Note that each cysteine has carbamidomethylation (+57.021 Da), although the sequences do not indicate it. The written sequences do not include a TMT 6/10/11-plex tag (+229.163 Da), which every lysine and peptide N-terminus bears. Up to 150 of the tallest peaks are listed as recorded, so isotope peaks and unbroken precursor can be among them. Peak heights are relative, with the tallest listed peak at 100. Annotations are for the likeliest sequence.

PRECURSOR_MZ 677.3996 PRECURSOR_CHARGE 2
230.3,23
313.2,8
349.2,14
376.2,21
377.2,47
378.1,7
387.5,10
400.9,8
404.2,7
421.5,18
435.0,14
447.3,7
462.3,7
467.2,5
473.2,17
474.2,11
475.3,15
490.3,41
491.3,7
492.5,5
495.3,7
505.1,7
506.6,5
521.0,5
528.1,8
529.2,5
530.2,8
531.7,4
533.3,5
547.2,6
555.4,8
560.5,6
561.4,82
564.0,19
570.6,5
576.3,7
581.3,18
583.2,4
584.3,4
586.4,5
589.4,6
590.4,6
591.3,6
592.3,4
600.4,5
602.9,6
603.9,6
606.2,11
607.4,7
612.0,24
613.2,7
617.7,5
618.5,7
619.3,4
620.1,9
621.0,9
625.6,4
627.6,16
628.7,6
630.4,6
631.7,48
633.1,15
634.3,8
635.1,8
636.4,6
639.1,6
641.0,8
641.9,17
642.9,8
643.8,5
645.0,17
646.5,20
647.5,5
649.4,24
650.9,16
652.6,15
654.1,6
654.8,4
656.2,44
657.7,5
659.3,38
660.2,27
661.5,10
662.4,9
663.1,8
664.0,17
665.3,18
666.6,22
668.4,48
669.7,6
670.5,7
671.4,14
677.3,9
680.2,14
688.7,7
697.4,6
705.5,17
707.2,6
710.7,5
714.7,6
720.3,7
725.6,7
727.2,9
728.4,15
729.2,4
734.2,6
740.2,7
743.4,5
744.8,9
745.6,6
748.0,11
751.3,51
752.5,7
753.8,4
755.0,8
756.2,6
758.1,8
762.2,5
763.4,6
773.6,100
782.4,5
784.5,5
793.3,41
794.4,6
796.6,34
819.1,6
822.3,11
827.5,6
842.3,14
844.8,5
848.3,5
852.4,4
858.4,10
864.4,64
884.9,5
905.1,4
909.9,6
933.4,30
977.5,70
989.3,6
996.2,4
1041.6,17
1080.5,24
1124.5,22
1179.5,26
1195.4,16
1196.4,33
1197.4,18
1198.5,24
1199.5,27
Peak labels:
* 581.3 = y4
* 680.2 = y5
* 793.3 = y6
* 864.4 = y7
* 977.5 = y8
* 377.2 = b1
* 490.3 = b2
* 561.4 = b3
* 773.6 = b5
* 933.4 = b6
* 1080.5 = b7
* 1179.5 = b8
* 404.2 = y3-17
* 349.2 = a1
* 462.3 = a2
* 533.3 = a3
* 668.4 = p-18^2+
* 378.1 = b1 isotope
* 491.3 = b2 isotope
* 794.4 = y6 isotope
Peptide matches:
- FLALVCFVR, 0.99
PTMs: only the fixed ones | Precursor mass error: +0.4 ppm | Bond coverage: 8 of 8 | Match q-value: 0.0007 | From protein: Ras-related GTP-binding protein D (Rragd, Q7TT45) | Protein positions: 384-392

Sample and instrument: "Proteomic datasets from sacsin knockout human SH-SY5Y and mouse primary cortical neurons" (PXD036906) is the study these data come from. The sample analysed here came from Mus musculus. Protease used: trypsin. These are CID spectra. Expect fragment mass errors of up to 0.5 m/z.